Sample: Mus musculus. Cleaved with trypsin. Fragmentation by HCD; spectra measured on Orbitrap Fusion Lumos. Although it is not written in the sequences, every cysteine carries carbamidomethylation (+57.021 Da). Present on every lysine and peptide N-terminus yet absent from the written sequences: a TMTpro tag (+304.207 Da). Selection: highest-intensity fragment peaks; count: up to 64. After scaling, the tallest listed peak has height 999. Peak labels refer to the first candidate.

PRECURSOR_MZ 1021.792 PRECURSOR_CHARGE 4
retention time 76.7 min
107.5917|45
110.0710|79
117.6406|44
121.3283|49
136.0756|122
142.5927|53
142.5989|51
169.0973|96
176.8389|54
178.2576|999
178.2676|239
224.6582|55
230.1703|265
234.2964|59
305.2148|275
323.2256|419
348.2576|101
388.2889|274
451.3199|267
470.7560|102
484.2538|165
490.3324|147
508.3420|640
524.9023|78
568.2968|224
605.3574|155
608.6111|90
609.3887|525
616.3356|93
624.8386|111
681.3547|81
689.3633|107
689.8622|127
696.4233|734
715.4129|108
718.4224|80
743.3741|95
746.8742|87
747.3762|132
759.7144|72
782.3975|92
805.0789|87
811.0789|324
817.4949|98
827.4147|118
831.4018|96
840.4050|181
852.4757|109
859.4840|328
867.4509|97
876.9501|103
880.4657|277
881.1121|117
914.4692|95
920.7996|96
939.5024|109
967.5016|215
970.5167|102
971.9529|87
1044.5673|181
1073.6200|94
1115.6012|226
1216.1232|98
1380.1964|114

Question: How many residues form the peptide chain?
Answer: 30 residues long.

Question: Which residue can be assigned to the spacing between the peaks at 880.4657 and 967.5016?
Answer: Gap of 87.0359 observed, consistent with residue mass 87.0320 for serine (S).

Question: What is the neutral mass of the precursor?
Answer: 4083.139 Da, where the mass equals 4 times (m/z − 1.00728).

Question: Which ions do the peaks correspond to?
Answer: y1 +K = 451.32, y2 +G = 508.34, y3 +T = 609.39, y4 +S = 696.42, y5 +Y = 859.48, y7 +GQ = 1044.57, y8 +A = 1115.60, y15^3+ = 715.41, b5 = 880.47, b6 +S = 967.50, b6^2+ = 484.25, b8^2+ +PA = 568.30, b9^2+ +L = 624.84, b10^2+ +E = 689.36, b11^2+ +D = 746.87, b12^2+ +A = 782.40, y2-H2O = 490.33, y6-NH3 = 970.52, a5 = 852.48, a6 = 939.50, internal PA = 169.10, internal DGK = 605.36, internal GKPM = 718.42, imm H = 110.07, imm Y = 136.08, tag ion = 305.21, b10^2+ iso1 = 689.86, b11^2+ iso1 = 747.38

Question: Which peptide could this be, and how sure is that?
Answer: FGSFHSPALEDADFDGKPMVLVAGQYSTGK - 0.99

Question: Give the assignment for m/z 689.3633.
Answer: The ion b10^2+ gives the peak at m/z 689.3633; it corresponds to the first 10 residues (FGSFHSPALE), charge 2+.

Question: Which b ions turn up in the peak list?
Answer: b5, b6, b8, b9, b10, b11 and b12.

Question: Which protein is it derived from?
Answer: EH domain-containing protein 2 (Ehd2, Q8BH64), residues 42 to 71.

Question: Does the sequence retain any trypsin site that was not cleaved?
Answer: None.